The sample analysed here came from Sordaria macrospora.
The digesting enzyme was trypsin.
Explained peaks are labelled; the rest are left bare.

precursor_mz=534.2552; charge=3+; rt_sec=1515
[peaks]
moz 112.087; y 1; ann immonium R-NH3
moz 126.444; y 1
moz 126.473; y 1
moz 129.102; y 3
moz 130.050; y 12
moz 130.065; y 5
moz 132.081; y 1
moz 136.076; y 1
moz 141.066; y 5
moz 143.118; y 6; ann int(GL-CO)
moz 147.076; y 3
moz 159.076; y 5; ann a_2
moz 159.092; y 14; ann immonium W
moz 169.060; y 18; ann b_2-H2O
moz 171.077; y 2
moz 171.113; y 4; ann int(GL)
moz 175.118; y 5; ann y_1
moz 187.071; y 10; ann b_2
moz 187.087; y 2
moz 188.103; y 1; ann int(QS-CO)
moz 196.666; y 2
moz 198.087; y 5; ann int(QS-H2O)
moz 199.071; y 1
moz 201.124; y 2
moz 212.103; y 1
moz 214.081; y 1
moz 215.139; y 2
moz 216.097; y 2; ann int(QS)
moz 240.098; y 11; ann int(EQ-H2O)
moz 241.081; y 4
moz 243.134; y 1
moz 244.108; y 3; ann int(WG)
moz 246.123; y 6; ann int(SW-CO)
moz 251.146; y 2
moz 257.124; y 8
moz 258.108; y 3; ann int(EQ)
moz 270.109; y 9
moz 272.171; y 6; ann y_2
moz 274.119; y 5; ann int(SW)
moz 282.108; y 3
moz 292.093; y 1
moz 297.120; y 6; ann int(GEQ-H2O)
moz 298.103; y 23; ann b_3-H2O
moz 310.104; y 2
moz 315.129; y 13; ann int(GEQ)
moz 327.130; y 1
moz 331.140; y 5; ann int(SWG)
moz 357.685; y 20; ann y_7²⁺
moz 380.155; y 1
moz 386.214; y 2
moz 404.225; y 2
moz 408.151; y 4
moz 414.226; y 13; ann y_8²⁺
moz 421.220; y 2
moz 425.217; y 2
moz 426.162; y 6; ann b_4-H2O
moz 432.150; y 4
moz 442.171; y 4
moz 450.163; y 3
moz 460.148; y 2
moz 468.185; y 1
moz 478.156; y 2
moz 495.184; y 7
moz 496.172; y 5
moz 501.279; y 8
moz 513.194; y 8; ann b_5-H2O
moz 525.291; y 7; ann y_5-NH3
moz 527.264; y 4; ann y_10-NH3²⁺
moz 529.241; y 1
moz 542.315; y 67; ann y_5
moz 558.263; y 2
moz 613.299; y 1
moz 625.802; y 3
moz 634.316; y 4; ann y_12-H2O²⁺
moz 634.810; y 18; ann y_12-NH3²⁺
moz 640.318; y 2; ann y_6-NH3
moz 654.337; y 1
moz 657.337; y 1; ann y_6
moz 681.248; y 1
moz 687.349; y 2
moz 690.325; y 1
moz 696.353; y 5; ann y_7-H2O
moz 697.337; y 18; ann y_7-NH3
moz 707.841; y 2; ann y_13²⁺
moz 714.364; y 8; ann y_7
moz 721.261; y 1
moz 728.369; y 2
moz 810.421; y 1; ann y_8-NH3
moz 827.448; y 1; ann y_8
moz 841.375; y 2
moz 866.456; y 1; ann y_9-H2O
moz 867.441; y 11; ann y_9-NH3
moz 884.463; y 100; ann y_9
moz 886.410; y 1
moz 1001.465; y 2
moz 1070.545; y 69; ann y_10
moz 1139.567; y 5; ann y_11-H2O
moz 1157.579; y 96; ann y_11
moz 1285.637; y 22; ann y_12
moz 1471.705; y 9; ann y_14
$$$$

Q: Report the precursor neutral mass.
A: 1599.744 Da [(m/z − 1.00728) × 3].

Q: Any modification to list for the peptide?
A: The answer is no.

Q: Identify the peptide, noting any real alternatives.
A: EGEQSWGLGDGGRPR
P(correct): 0.99
Competing matches: n/a

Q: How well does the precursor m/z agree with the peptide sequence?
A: Expected m/z 534.2536; deviation +3.0 ppm.

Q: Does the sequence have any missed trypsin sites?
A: Zero missed sites.